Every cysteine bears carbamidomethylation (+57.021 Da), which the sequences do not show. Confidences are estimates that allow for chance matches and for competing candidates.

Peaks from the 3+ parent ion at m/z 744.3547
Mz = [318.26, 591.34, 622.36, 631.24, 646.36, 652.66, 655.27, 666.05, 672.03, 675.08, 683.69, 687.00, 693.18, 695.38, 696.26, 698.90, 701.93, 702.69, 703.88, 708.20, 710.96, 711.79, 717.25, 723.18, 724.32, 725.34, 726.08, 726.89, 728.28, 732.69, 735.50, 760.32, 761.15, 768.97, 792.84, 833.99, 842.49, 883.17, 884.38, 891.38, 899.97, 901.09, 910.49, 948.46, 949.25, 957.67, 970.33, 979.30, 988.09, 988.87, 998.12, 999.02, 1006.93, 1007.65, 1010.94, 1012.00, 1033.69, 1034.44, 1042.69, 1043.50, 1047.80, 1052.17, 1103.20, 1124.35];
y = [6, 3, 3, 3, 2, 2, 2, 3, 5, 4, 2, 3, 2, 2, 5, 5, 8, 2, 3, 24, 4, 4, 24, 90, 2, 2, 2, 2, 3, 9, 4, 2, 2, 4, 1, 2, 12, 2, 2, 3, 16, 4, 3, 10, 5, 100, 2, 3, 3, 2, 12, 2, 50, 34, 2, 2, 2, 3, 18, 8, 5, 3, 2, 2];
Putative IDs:
1. M(+15.99)AVDDFNLKYENEHSFKK, firm, 99%
Formula: C99H147N25O32S
Calculated mass: 2230.0365 Da
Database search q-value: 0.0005
Taxon: Homo sapiens
Residues the ladder does not order: Y10-E13, H14-K18
Peak assignments: 318.26 is b3; 591.34 is y9(2+); 646.36 is y5; 655.27 is y10(2+); 711.79 is y11(2+); 768.97 is y12(2+); 842.49 is y13(2+); 899.97 is y14(2+); 948.46 is y15-18(2+); 957.67 is y15(2+); 998.12 is y16-18(2+); 1006.93 is y16(2+); 1042.69 is y17(2+)

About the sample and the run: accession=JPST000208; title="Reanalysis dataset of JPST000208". organism=Homo sapiens. Experimental condition: material: cultured cells; health: colorectal cancer; mixed cell lines: SW480 (non-metastatic) and SW620 (metastatic). Digestion of the proteins employed trypsin. Instrument | LTQ Orbitrap Velos. Low-resolution MS/MS; allow 0.5 m/z on fragment masses.